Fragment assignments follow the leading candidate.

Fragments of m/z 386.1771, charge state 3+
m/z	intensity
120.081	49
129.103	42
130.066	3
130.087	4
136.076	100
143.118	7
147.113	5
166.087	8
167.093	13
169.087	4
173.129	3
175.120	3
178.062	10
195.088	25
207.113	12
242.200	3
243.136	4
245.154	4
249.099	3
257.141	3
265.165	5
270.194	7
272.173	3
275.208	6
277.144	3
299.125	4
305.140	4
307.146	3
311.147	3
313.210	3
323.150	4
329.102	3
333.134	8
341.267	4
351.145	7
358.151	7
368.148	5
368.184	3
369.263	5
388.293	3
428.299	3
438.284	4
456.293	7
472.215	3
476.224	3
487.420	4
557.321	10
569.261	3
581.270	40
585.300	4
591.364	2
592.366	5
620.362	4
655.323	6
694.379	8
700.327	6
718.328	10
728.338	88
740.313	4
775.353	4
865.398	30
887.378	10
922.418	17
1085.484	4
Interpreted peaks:
- 166.087: y_1
- 368.148: y_3
- 581.270: y_5
- 728.338: y_6
- 865.398: y_7
- 922.418: y_8
- 1085.484: y_9
- 887.378: b_8-NH3
- 207.113: a_2
- 167.093: GH-CO internal
- 195.088: GH internal
- 358.151: YGH internal
- 476.224: FGRD internal
- 120.081: F immonium
- 136.076: Y immonium
Leading candidate: AYGHFGRDSF
Estimated confidence: confident, 99%
Modifications: none; Chemical formula: C53H69N15O15; Calculated monoisotopic mass: 1155.5098 Da; Protein match: S-adenosylmethionine synthase isoform type-2 (MAT2A, P31153); Residues: 376-385; Precursor neutral mass: 1155.509 Da; Order taken from the database: G6-R7, D8-S9

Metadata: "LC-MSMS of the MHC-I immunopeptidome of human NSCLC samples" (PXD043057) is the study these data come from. Origin (species): Homo sapiens. The sample: material: lung tumor tissue; clinical group: non-small cell lung carcinoma; extract: MHC class I immunoprecipitation (W6/32), eluted peptides. Undigested sample; no protease applied. Note that the instrument was orbitrap.